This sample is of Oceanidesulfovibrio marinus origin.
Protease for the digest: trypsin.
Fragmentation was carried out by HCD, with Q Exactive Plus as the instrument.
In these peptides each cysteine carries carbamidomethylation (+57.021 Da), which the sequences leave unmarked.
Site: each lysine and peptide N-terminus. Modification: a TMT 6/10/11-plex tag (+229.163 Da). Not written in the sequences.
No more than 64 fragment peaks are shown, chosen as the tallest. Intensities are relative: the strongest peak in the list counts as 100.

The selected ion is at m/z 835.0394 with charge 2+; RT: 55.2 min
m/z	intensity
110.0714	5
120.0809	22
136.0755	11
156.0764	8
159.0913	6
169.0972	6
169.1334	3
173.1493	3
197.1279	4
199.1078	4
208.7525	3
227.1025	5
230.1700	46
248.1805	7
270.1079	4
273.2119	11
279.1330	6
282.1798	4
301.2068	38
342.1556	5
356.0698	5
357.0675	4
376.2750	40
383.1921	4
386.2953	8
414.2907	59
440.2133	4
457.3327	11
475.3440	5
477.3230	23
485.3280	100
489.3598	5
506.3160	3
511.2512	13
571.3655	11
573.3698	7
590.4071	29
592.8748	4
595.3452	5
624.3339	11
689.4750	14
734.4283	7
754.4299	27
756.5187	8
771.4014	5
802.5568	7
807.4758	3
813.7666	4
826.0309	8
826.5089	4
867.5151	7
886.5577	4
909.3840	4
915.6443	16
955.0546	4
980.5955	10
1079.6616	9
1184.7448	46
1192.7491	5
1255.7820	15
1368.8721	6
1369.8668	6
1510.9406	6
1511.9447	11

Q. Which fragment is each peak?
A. 376.28 is y1 +K; 477.32 is y2 +T; 590.41 is y3 +L; 689.48 is y4 +V; 802.56 is y5 +L; 915.64 is y6 +L; 1184.74 is y9 +PGD; 592.87 is y9^2; 1255.78 is y10 +A; 1368.87 is y11 +L; 301.21 is b1 +A; 414.29 is b2 +L; 485.33 is b3 +A; 754.43 is b6 +PGD; 867.52 is b7 +L; 980.60 is b8 +L; 1079.66 is b9 +V; 1192.75 is b10 +L; 273.21 is a1; 386.30 is a2; 457.33 is a3; 826.03 is precursor-H2O^2; 169.10 is internal-AP; 270.11 is internal-PGD; 282.18 is internal-LAP; 383.19 is internal-PGDL; 595.35 is internal-PGDLLV; 230.17 is intact tag; 1369.87 is y11 iso1

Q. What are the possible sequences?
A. ALAPGDLLVLTK 0.99

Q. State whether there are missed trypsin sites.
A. Missed sites: 0.

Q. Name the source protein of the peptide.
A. Selenide, water dikinase (selD, A0A6P1ZGE6), residues 167 to 178.